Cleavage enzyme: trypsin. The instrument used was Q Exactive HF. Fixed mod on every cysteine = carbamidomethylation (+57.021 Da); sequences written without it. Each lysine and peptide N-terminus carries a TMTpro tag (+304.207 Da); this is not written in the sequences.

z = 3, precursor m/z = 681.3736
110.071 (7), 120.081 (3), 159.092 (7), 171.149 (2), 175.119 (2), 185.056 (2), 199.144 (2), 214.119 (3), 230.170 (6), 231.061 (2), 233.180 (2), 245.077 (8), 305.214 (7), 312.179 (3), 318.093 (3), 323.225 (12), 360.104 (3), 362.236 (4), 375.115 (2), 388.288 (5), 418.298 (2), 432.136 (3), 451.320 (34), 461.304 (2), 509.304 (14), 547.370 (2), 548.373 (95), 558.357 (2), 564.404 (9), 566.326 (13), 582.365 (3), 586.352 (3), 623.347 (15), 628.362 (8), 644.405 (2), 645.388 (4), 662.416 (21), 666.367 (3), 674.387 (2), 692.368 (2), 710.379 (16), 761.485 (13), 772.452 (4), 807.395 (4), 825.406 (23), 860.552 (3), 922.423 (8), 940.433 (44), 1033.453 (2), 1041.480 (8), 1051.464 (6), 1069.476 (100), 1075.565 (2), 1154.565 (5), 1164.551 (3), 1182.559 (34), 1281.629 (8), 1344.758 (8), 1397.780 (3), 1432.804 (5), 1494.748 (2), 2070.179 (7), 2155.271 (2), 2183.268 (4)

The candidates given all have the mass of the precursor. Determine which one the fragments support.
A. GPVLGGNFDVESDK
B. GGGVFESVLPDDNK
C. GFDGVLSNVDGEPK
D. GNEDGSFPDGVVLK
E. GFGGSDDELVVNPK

Answer: E
b and y ions matched in the spectrum: 3 for A, 2 for B, 5 for C, 3 for D and 16 for E.

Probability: 99%
Fragment annotation: 451.320: y1 +K | 548.373: y2 +P | 662.416: y3 +N | 761.485: y4 +V | 860.552: y5 +V | 362.236: b1 +G | 509.304: b2 +F | 566.326: b3 +G | 623.347: b4 +G | 710.379: b5 +S | 825.406: b6 +D | 940.433: b7 +D | 1069.476: b8 +E | 1182.559: b9 +L | 1281.629: b10 +V | 1494.748: b12 +VN | 644.405: y3-H2O | 645.388: y3-NH3 | 692.368: b5-H2O | 807.395: b6-H2O | 922.423: b7-H2O | 1051.464: b8-H2O | 1164.551: b9-H2O | 1041.480: a8 | 1154.565: a9 | 171.149: VV-CO internal | 199.144: VV internal | 214.119: VN internal | 231.061: DD internal | 245.077: DE internal | 318.093: SDD internal | 360.104: DDE internal | 375.115: GSDD internal | 120.081: imm. F | 305.214: whole tag